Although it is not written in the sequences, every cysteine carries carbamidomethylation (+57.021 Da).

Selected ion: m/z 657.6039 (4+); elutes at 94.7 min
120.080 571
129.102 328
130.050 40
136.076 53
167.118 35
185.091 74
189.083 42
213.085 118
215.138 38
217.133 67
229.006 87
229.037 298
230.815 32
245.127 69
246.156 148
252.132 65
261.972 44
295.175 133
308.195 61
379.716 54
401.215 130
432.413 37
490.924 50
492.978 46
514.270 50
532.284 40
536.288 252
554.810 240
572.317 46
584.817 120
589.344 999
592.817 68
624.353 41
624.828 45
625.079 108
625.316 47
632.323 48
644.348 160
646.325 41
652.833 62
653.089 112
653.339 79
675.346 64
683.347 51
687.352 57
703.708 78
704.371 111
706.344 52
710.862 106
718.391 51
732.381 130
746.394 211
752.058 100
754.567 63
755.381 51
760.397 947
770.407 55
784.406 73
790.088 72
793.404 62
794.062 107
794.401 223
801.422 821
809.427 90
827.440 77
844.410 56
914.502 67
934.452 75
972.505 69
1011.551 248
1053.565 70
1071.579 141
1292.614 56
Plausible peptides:
1) KVSVTARDDVPFFGPPLPDPAVFR, probable, 90%
Formula: C123H187N31O33
Theoretical neutral mass: 2626.3908 Da
Matched intensity: 59%
Bond coverage: 9 of 23
Species: Homo sapiens
Marked peaks:
  589.344 y5
  295.175 y5^2
  704.371 y6
  801.422 y7
  401.215 y7^2
  914.502 y8
  1011.551 y9
  554.810 y10^2
  972.505 b9
  1071.579 b10
  536.288 b10^2
  584.817 b11^2
  760.397 b14^2
  572.317 y5-17
  687.352 y6-17
  784.406 y7-17
  770.407 y14-17^2
  1053.565 b10-18
  653.339 precursor-17^4
  185.091 int PD-28
  213.085 int PD
  217.133 int PF-28
  245.127 int PF
  252.132 int GPP
  308.195 int PPL
  120.080 imm. F

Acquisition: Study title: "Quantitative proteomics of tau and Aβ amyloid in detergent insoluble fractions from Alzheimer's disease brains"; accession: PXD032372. The sample was prepared from Homo sapiens. Recorded for this sample: material: frontal cortex; clinical group: Alzheimer's disease. Digestion: Lys-N. These are HCD spectra acquired on Orbitrap Eclipse.